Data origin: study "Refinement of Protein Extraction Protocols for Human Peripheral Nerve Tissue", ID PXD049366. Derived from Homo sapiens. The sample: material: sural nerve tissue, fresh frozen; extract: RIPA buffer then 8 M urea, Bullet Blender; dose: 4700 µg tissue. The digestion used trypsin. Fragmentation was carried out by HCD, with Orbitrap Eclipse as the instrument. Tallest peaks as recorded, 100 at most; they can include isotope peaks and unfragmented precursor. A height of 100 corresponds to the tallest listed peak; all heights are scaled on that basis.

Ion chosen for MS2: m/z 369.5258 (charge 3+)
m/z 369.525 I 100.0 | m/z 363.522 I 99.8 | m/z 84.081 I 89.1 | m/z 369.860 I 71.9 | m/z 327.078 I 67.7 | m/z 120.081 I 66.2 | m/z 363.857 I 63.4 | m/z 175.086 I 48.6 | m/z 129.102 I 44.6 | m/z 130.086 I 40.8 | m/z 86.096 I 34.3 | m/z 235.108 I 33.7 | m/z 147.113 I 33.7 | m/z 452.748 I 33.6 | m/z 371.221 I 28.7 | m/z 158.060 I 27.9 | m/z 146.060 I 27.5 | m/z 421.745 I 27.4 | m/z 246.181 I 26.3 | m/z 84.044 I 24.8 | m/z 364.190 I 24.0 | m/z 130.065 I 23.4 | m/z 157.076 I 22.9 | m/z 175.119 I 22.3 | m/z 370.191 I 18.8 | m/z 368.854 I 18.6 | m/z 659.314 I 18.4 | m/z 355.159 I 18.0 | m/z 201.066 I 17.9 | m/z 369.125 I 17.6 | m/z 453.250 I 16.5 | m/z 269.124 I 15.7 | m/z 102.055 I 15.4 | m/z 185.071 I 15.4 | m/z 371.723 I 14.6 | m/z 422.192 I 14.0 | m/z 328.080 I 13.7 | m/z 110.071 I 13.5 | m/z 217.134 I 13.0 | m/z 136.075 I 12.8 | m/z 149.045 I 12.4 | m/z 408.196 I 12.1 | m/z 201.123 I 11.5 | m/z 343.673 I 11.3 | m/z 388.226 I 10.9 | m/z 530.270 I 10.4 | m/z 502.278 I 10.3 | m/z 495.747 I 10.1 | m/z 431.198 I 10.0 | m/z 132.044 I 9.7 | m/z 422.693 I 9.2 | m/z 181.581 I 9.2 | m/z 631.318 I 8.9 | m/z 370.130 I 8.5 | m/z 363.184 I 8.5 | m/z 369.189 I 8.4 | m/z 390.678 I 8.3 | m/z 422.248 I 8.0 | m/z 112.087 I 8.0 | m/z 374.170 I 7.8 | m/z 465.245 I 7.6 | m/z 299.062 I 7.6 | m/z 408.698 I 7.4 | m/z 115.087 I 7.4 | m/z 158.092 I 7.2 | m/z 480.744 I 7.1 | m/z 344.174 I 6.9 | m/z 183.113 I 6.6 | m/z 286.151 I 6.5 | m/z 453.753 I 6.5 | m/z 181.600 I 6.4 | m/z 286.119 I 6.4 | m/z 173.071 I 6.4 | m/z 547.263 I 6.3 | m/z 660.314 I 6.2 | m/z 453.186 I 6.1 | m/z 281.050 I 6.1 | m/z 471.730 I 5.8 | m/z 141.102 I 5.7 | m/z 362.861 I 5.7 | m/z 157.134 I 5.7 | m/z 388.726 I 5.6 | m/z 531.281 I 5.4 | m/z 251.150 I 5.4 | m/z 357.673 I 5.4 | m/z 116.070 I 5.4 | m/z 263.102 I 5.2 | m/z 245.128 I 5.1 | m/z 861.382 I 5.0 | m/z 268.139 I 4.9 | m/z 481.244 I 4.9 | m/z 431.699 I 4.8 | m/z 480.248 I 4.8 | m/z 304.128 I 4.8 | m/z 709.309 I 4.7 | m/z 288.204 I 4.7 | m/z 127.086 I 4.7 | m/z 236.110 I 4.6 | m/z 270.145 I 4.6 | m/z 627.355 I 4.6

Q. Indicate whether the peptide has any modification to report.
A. Yes. What should be reported: oxidation on W1.

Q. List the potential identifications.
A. W(ox)ERPFEVK
Match probability: 0.90

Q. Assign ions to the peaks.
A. 84.044 [Imm-E-H2O], 84.081 [Imm-K-NH3], 102.055 [Imm-E], 112.087 [Imm-R-NH3], 120.081 [Imm-F], 129.102 [y(1)-H2O], 130.086 [y(1)-NH3], 147.113 [y(1)], 175.086 [a(1)], 246.181 [y(2)], 304.128 [a(2)], 357.673 [b(5)-H2O 2+], 363.522 [precursor-H2O 3+], 363.857 [precursor-H2O 3+ 13C], 364.190 [precursor-H2O 3+ 13C2], 369.525 [precursor 3+], 369.860 [precursor 3+ 13C], 370.191 [precursor 3+ 13C2], 374.170 [int PFE], 388.226 [y(6) 2+], 388.726 [y(6) 2+ 13C], 422.192 [b(6)-H2O 2+], 422.693 [b(6)-H2O 2+ 13C], 431.198 [b(6) 2+], 431.699 [b(6) 2+ 13C], 452.748 [y(7) 2+], 453.250 [y(7) 2+ 13C], 453.753 [y(7) 2+ 13C2], 471.730 [b(7)-H2O 2+], 530.270 [int ERPF], 861.382 [b(6)]

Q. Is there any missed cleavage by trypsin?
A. No.

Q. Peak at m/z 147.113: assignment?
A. At m/z 147.113: y(1), corresponding to the last residue (K), charge 1+.